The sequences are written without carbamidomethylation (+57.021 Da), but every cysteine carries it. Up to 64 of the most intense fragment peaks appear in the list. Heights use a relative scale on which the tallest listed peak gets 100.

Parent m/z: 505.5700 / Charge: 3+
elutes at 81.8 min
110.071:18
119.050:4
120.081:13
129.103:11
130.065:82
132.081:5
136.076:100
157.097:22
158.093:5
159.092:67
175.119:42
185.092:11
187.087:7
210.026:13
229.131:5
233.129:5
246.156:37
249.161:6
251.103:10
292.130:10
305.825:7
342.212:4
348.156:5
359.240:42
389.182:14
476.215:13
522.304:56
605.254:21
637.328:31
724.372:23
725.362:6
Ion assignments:
mz,ion
175.119,y1 +R
246.156,y2 +A
359.240,y3 +L
522.304,y4 +Y
637.328,y5 +D
185.092,b2 +SP
348.156,b3 +Y
476.215,b4 +Q
605.254,b5 +E
158.093,y1-NH3
229.131,y2-NH3
342.212,y3-NH3
157.097,a2
292.130,internal-YQ
389.182,internal-PYQ
136.076,imm. Y
159.092,imm. W
Peptide call: SPYQEWSDYLAR - 99%
Modified residues: none | Calculated mass: 1513.6838 Da | Cleavages seen: 9 of 11 | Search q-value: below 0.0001 | From protein: Small ribosomal subunit protein uS5 (BN1205_106930, B9PZF2) | Residues: 246-257 | Stretches of unproven order: S1-P2, W6-S7

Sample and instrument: The material is from Toxoplasma gondii RH. The study looks for proteins that interact with the Toxoplasma gondii guanylate cyclase (GC) complex using BioID proximity labeling. Tachyzoites expressing endogenously tagged GC-BirA-3HA and parental untagged tachyzoites were labeled with biotin, and biotinylated proteins were captured on streptavidin beads and identified by LC-MS/MS, with two biological replicates per line. Sample details: strain: RH; material: tachyzoites (purified from human foreskin fibroblasts); treatment: biotin 160 µM; time: 18 h; medium: D10 medium on human foreskin fibroblasts; extract: streptavidin pull-down of biotinylated proteins, on-bead trypsin digest. The sample was digested using trypsin. Instrument | Q Exactive.